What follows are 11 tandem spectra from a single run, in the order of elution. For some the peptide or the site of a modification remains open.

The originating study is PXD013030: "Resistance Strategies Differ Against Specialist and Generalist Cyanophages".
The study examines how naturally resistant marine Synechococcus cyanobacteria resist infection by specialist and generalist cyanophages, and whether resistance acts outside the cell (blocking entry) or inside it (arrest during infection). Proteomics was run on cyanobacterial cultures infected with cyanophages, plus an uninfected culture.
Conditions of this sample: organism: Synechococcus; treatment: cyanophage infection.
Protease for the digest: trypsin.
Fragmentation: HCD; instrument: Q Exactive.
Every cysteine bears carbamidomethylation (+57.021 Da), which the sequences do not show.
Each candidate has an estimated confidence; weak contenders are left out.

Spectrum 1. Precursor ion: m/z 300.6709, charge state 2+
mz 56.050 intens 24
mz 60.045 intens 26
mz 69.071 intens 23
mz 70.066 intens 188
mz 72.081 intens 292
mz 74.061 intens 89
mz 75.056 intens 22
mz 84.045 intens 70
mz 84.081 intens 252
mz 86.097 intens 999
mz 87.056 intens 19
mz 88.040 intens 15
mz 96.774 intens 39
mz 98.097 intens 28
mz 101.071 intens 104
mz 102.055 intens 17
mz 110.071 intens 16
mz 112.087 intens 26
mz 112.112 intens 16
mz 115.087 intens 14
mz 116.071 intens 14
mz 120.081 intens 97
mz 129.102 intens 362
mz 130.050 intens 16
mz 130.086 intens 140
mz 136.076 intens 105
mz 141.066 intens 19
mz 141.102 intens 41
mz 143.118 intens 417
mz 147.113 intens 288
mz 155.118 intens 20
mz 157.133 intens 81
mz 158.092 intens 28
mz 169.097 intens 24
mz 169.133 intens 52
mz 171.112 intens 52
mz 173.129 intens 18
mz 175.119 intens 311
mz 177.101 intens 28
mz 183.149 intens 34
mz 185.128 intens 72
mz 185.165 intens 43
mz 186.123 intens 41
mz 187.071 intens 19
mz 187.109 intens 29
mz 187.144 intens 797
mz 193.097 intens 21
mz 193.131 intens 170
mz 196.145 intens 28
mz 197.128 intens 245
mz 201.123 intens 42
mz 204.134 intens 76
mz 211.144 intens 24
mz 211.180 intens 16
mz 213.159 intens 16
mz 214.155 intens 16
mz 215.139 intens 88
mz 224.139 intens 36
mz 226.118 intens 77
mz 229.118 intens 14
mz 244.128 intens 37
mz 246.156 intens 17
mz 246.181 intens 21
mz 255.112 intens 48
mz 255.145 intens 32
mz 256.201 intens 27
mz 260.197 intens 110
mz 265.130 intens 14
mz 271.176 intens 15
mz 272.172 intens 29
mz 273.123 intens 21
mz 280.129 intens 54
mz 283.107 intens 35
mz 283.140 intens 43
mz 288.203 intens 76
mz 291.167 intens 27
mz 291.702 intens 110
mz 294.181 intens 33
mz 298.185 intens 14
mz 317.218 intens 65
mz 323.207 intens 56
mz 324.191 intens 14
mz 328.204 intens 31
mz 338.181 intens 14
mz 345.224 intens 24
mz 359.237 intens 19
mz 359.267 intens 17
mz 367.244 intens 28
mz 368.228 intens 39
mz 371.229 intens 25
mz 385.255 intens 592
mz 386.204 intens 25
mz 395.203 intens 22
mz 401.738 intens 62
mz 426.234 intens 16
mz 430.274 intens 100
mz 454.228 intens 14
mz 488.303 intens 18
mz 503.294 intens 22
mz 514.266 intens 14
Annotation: none
ID: unassigned
Observed mass: 599.327 Da

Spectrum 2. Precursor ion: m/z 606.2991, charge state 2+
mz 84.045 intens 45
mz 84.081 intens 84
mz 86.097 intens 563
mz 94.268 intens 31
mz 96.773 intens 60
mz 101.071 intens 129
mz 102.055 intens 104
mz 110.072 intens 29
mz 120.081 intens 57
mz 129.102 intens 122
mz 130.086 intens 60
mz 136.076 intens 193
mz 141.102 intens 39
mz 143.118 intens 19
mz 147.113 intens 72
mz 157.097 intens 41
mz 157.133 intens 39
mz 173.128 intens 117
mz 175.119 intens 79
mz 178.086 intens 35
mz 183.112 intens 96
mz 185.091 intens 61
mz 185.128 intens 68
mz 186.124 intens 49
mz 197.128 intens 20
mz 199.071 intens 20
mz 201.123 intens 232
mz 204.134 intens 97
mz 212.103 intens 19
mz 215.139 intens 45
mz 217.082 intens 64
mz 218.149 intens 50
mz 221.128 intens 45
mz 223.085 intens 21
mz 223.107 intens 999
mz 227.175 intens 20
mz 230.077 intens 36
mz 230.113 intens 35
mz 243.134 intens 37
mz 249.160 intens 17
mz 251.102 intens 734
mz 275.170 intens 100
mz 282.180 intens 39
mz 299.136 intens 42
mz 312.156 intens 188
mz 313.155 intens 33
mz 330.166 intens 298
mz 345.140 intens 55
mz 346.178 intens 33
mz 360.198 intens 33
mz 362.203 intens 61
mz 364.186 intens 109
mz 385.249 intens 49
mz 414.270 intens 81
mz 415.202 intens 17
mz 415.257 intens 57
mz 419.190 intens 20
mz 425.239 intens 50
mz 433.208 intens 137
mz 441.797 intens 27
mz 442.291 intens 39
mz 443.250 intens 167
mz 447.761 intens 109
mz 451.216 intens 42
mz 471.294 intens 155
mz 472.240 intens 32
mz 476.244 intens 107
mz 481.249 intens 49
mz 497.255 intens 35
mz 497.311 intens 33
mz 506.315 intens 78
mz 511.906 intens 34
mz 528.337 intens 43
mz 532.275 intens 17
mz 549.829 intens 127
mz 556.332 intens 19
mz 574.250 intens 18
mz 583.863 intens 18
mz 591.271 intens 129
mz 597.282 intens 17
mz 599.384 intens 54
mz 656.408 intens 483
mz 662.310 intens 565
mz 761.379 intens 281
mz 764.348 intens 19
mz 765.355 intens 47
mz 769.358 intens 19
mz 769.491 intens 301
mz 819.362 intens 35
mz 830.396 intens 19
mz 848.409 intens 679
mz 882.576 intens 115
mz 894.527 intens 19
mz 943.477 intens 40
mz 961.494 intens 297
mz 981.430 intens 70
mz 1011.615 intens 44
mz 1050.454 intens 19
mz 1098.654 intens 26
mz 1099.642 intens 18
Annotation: none
ID: unidentified
Observed mass: 1210.584 Da

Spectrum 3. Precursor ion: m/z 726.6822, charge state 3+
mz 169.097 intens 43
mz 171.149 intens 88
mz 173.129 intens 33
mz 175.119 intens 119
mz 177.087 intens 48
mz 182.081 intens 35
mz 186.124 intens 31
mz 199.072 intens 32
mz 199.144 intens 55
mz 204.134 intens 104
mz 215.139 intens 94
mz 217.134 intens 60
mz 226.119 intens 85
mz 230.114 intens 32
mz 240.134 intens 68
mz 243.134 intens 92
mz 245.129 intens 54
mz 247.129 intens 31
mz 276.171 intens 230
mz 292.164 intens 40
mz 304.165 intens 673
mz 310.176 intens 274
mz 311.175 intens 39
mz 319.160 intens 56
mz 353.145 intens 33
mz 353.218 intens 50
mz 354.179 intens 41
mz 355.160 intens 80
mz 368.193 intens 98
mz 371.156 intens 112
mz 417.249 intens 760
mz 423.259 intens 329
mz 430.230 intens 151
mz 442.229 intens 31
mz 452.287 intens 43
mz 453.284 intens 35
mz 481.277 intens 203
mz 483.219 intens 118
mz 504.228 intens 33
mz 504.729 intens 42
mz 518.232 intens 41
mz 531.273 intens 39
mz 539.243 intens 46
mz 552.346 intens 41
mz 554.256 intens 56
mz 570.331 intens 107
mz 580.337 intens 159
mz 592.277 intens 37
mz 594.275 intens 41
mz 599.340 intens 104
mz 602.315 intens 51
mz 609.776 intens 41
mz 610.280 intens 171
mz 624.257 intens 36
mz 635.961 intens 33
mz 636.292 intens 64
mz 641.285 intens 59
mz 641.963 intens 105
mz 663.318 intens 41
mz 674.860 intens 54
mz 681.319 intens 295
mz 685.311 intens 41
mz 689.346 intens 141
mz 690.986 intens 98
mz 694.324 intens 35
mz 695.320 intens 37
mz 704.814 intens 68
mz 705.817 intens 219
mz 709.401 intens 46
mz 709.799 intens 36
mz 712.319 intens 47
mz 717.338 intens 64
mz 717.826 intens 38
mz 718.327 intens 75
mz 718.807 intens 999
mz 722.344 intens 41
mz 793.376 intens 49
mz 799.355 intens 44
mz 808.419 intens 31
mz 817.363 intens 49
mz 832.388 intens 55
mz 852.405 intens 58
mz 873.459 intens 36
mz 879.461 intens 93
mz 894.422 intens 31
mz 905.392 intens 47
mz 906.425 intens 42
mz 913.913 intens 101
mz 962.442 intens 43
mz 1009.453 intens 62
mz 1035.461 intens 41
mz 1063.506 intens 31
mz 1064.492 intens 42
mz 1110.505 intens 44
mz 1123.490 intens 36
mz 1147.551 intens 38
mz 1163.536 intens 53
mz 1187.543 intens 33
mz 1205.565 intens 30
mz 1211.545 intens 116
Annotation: none
ID: unknown
Observed mass: 2177.025 Da

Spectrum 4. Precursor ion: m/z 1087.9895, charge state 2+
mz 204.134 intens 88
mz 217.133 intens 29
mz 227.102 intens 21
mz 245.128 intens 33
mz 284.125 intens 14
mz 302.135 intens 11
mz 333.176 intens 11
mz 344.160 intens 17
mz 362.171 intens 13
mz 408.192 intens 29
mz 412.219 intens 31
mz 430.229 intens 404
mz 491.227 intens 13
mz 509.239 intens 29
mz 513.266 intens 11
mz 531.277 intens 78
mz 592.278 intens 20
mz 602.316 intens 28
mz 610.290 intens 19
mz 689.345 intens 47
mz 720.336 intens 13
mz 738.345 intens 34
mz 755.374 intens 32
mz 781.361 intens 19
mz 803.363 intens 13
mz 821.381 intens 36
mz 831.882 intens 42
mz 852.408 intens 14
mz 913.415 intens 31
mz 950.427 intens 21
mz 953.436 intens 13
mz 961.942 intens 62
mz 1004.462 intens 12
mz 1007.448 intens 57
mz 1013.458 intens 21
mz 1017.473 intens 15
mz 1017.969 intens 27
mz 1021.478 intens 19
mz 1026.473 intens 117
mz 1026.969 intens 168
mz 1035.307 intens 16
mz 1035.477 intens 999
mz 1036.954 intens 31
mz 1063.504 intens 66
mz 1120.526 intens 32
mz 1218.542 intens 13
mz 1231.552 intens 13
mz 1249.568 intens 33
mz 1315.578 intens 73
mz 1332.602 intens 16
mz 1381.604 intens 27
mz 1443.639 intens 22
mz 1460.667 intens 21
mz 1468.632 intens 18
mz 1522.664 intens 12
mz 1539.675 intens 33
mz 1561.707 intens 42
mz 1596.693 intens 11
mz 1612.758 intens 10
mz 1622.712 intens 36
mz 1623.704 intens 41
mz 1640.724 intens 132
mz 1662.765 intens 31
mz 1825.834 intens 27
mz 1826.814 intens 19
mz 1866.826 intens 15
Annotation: none
ID: no peptide assigned
Observed mass: 2173.964 Da

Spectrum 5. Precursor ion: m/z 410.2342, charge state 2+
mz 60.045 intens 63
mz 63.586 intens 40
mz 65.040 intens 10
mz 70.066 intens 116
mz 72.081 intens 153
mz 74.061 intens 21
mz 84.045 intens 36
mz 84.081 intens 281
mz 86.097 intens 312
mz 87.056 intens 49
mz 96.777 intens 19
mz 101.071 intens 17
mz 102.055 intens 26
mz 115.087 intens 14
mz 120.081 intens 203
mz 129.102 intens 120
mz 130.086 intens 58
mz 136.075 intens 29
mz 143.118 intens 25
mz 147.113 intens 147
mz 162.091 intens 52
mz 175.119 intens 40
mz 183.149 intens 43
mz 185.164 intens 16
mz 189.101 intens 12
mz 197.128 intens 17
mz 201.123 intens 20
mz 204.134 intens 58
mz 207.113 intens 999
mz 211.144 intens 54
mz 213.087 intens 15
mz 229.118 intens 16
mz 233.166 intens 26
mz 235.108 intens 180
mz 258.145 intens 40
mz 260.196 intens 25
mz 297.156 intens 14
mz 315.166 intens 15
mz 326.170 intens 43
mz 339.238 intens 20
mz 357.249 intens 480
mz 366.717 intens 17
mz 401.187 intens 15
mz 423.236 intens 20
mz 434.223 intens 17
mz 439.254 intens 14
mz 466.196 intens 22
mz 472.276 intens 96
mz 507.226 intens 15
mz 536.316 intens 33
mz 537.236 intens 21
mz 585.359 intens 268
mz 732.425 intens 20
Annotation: none
ID: not identified
Observed mass: 818.454 Da

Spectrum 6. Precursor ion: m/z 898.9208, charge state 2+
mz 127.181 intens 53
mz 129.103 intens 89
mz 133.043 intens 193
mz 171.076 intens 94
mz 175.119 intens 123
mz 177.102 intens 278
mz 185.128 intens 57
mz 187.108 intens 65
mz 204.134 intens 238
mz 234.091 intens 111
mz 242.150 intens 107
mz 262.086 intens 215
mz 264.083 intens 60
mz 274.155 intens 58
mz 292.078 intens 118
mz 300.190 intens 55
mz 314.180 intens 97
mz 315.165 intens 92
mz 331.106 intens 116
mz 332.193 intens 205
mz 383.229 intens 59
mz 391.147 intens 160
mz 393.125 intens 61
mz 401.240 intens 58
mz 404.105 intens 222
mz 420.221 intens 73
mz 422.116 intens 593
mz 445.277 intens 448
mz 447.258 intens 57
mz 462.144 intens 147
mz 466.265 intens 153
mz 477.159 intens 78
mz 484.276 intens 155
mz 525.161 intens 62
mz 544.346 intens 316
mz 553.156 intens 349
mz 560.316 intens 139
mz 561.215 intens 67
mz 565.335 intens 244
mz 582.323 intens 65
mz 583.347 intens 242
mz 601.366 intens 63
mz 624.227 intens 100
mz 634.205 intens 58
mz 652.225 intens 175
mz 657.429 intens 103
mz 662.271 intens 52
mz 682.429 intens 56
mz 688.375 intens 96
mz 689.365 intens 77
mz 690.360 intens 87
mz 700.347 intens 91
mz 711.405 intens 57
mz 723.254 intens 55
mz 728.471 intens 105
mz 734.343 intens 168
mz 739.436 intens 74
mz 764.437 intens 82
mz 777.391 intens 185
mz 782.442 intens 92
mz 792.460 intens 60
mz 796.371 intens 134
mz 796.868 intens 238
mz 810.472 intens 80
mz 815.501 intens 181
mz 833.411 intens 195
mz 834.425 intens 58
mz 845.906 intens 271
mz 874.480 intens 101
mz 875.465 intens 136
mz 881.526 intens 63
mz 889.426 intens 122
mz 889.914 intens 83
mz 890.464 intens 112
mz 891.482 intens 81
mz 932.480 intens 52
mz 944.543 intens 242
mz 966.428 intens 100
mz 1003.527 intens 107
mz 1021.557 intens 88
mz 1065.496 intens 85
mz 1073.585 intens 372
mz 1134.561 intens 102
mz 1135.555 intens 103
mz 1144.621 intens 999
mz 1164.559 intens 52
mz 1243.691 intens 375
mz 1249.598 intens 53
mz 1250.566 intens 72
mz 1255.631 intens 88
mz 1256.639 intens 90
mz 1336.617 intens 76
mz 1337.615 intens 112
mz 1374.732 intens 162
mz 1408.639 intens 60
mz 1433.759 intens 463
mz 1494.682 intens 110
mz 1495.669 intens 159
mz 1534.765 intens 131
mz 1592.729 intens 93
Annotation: none
ID: unknown
Observed mass: 1795.827 Da
A peptide near this m/z would explain some peaks: CTCMVAEESAIVLQGK/2 at m/z 898.42, with y2 204.134, b2 262.086, y3 332.193, b3 422.116, y4 445.277, y5 544.346, b4 553.156, b5 652.225, y6 657.429, y7 728.471, y8 815.501, y9 944.543, y10 1073.585, y11 1144.621, y12 1243.691, y13 1374.732, y14 1534.765

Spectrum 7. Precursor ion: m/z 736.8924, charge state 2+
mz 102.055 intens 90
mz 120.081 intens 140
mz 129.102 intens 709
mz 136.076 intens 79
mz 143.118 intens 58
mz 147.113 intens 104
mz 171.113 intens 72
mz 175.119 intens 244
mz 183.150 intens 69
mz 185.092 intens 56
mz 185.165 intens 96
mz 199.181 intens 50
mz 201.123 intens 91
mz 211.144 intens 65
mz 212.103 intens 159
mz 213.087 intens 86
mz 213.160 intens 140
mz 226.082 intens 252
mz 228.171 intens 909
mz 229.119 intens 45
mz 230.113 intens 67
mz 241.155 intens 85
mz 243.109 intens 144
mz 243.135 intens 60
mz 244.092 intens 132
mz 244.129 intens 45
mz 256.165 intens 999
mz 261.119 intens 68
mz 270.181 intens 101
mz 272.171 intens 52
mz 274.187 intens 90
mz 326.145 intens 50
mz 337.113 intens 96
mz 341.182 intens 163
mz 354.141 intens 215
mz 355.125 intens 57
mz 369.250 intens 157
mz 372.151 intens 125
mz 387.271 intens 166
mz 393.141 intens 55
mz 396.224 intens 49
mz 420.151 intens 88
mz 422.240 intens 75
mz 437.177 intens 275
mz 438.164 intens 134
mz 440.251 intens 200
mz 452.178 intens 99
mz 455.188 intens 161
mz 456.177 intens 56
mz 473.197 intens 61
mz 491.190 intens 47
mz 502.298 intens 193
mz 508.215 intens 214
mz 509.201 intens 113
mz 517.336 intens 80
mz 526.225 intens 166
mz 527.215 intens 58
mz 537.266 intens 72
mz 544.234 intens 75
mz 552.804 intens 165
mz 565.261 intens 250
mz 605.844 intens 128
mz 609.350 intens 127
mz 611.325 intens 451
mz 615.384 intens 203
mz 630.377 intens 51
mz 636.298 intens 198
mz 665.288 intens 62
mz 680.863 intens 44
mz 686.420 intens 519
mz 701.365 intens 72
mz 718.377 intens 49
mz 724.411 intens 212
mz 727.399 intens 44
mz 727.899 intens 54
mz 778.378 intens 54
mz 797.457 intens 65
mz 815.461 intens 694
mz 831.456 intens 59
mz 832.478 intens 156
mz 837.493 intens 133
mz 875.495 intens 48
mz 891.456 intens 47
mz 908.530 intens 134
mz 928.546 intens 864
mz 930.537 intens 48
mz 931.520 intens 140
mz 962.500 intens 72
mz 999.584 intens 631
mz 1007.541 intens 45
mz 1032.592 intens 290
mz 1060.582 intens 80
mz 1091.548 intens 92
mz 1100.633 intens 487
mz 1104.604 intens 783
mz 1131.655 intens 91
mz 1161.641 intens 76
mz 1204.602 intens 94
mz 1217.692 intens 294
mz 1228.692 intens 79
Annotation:
* 175.119 = y1
* 274.187 = y2
* 387.271 = y3
* 502.298 = y4
* 615.384 = y5
* 686.420 = y6
* 815.461 = y7
* 928.546 = y8
* 999.584 = y9
* 1100.633 = y10
* 1228.692 = y11
* 244.092 = b2
* 372.151 = b3
* 473.197 = b4
* 544.234 = b5
* 797.457 = y7-H2O
* 605.844 = y11-H2O²⁺
* 226.082 = b2-H2O
* 354.141 = b3-H2O
* 355.125 = b3-NH3
* 455.188 = b4-H2O
* 456.177 = b4-NH3
* 526.225 = b5-H2O
* 527.215 = b5-NH3
* 102.055 = a1
ID: ENQTALEALDIVR with an M+1 precursor
Est. probability: 0.90
Matched intensity: 35%; Backbone bonds with an ion: 11 of 12; Observed mass: 1471.770 Da (M+1 peak); Order taken from the database: E1-N2

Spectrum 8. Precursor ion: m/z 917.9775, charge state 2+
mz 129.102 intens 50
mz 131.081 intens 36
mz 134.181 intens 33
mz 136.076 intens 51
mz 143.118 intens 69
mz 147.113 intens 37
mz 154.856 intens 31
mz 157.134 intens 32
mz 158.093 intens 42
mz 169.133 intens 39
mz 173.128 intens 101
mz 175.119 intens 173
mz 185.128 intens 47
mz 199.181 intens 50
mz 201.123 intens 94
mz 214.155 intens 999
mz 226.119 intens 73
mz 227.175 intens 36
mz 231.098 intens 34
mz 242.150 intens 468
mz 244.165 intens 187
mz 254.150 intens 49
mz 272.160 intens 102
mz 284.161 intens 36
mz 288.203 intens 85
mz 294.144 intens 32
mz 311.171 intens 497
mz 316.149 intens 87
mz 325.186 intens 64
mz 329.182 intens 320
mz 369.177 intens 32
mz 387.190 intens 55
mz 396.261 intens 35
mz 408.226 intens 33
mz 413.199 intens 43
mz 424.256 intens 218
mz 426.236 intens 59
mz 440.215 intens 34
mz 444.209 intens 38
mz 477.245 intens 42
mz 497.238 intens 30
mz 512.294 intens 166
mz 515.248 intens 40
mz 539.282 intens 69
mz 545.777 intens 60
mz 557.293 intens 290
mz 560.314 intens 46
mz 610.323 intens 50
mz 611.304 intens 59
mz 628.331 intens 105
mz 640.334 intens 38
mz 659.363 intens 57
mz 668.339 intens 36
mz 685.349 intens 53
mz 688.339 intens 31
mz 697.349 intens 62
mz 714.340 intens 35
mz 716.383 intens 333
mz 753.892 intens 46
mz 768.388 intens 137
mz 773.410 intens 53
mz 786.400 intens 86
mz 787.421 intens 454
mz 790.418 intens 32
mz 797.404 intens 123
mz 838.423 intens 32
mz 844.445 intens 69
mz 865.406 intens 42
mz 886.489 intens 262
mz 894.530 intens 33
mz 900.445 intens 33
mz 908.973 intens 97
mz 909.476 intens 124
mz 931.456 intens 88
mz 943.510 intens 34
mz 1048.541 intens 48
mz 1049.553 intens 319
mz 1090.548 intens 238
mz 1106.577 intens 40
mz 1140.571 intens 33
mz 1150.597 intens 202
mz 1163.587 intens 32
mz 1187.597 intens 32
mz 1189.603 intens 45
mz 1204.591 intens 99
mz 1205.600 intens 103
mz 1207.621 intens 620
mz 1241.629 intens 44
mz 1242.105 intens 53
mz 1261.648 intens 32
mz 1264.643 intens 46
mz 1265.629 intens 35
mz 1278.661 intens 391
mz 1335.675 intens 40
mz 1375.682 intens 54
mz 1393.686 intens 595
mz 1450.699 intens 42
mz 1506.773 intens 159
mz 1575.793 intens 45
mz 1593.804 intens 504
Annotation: none
ID: not identified
Observed mass: 1833.940 Da

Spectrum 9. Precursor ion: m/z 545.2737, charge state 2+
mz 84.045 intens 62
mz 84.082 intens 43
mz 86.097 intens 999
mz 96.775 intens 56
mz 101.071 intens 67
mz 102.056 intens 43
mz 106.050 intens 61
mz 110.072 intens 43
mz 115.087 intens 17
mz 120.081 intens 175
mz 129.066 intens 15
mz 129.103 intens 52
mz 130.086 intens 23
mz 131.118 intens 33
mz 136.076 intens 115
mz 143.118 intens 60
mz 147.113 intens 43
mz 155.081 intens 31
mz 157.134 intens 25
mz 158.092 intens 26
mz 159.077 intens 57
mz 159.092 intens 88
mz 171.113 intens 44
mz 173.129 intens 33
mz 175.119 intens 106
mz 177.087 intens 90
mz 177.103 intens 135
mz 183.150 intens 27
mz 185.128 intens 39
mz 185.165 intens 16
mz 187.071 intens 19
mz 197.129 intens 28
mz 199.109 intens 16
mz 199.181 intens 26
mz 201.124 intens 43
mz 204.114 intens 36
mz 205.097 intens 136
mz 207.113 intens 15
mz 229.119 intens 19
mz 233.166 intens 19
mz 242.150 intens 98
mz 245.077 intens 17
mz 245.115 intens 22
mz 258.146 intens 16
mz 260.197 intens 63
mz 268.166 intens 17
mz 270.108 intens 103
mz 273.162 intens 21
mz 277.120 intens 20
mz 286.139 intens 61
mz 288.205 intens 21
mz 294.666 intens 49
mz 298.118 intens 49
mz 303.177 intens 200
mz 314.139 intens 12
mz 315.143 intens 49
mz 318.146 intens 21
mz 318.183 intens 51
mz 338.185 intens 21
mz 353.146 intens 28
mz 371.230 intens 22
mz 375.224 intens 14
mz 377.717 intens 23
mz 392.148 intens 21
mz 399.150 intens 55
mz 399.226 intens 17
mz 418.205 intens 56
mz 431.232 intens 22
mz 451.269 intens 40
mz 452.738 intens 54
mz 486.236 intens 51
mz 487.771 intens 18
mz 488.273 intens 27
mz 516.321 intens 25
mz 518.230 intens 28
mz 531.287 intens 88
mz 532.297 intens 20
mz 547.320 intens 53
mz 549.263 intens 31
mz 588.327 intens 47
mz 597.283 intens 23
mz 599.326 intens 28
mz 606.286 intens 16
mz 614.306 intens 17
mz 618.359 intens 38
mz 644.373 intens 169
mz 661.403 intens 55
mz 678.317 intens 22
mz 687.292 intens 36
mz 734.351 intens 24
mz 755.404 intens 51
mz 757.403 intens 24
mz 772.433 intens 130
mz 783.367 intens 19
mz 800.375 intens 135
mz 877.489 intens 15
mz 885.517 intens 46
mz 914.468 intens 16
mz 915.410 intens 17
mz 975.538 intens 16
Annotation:
* 106.050 = y1
* 177.087 = y2
* 315.143 = b2
* 687.292 = b6
* 800.375 = b7
* 159.077 = y2-H2O
* 757.403 = y8-H2O
* 298.118 = b2-NH3
* 258.146 = int. SGL
* 371.230 = int. SGLL
* 486.236 = int. PMSGL
* 599.326 = int. PMSGLL
* 84.045 = imm(Q-NH3)
* 86.097 = imm(L/I)
* 101.071 = imm(Q)
* 159.092 = imm(W)
ID: WQPMSGLLAS
Est. probability: 0.85
Mass error: +0.3 ppm; Matched intensity: 33%; Backbone bonds with an ion: 5 of 9; Observed mass: 1088.533 Da; Order taken from the database: W1-Q2, P3-G6
Another precursor seems to contribute: GFLQLLDQR/2 at m/z 545.31, with y1 175.119, b2 205.097, y2 303.177, b3 318.183, y3 418.205, y4 531.287, y5 644.373, y6 772.433, y7 885.517

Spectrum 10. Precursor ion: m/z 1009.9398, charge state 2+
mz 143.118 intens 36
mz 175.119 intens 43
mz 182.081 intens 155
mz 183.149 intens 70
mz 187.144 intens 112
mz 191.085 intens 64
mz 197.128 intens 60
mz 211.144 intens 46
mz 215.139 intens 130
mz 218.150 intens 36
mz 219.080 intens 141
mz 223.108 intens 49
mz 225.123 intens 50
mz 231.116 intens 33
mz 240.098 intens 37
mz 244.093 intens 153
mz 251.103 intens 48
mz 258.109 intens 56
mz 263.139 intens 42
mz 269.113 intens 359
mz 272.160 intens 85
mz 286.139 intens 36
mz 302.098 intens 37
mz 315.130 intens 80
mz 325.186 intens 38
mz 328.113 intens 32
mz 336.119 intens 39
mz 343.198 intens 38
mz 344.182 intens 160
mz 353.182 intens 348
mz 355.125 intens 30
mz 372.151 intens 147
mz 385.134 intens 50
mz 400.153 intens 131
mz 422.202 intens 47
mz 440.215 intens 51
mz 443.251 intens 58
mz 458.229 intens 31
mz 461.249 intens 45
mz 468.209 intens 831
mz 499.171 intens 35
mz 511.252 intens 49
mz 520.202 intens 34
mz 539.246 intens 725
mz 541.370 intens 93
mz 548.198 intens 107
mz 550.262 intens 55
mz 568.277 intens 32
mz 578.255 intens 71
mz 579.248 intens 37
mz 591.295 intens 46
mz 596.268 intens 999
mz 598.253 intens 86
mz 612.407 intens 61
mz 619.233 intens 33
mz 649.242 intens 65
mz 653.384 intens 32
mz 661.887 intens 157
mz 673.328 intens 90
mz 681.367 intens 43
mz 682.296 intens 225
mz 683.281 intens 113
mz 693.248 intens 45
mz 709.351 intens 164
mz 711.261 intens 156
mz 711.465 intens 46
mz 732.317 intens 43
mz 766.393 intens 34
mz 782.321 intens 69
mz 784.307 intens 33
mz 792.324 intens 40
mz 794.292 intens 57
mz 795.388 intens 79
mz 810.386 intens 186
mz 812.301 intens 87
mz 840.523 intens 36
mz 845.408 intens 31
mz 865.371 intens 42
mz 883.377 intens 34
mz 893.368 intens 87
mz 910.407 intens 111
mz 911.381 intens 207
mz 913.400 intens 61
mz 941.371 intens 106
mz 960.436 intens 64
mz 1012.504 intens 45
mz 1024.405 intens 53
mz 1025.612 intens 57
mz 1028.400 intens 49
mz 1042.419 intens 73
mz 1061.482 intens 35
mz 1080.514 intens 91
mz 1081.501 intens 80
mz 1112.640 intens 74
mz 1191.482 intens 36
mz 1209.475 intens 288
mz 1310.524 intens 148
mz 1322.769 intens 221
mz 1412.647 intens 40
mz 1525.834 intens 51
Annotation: none
ID: none found
Observed mass: 2017.865 Da

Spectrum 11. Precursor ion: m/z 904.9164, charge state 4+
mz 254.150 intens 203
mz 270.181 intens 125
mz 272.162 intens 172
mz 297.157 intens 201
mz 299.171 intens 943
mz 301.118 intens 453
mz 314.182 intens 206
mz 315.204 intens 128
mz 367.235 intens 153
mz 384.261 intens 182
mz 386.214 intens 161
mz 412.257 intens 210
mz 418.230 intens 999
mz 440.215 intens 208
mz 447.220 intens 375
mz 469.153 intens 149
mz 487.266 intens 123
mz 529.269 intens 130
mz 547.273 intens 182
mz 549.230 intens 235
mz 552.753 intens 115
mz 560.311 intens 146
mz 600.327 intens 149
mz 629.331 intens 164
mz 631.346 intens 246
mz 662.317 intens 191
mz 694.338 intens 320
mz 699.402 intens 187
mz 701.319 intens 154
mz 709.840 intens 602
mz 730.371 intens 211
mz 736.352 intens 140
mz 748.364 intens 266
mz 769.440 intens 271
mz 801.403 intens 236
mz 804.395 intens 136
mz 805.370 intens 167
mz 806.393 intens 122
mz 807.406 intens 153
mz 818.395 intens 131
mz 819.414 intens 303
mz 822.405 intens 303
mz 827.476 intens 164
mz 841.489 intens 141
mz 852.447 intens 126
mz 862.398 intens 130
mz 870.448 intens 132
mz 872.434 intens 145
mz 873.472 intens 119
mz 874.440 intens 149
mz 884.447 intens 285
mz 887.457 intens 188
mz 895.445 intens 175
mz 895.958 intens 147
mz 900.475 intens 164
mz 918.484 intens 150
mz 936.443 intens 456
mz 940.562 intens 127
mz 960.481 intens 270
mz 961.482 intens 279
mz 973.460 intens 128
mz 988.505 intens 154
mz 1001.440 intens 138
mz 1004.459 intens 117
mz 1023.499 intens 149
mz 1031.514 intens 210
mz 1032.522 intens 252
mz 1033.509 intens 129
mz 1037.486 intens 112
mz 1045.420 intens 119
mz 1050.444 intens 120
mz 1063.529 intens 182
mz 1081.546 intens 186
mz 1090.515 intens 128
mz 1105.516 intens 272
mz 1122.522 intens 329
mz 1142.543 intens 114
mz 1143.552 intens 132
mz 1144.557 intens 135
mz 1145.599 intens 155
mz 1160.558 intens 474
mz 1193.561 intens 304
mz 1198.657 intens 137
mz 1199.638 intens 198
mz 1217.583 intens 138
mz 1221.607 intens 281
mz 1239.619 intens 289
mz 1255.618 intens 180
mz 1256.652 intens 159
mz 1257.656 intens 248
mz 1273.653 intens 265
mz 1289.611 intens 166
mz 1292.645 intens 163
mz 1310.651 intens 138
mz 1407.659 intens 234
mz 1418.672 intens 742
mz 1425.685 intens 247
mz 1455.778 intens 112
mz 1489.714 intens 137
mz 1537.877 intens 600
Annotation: none
ID: none found
Observed mass: 3615.636 Da